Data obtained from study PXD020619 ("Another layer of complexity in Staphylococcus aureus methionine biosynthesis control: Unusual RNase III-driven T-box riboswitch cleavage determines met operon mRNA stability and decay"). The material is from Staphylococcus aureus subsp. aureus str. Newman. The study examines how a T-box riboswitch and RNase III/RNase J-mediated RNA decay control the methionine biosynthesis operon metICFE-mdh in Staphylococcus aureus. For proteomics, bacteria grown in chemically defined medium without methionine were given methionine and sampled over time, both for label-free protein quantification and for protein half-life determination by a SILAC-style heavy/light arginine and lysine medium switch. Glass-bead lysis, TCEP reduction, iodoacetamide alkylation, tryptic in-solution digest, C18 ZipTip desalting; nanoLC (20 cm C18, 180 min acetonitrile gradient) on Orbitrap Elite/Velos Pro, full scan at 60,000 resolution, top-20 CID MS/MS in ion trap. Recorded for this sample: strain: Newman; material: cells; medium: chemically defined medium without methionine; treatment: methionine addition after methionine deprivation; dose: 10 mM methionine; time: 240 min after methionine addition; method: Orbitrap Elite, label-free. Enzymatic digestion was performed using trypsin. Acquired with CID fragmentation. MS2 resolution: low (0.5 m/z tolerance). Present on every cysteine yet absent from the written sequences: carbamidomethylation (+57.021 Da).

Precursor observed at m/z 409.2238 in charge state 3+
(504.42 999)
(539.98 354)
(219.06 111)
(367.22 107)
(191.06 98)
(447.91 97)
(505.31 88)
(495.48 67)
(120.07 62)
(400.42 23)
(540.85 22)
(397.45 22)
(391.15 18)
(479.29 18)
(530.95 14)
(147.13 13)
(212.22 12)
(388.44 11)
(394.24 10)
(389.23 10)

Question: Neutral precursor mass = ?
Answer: In daltons, 1224.650, from (m/z − 1.00728) × 3.

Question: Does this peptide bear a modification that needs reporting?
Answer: No reportable modification.

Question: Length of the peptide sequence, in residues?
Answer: The peptide is 11 residues long.

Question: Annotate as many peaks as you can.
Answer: y7 2+ 397.45; y8 2+ 447.91; y9 2+ 504.42; y10 2+ 539.98; b2 219.06; b7 2+ 367.22; y9-H2O 2+ 495.48; a2 191.06

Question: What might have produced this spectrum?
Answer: FALTQGDKFAK
Probability correct: 0.99

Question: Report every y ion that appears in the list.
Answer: y7, y8, y9 and y10.

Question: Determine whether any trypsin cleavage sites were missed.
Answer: Missed sites: 1, after K8.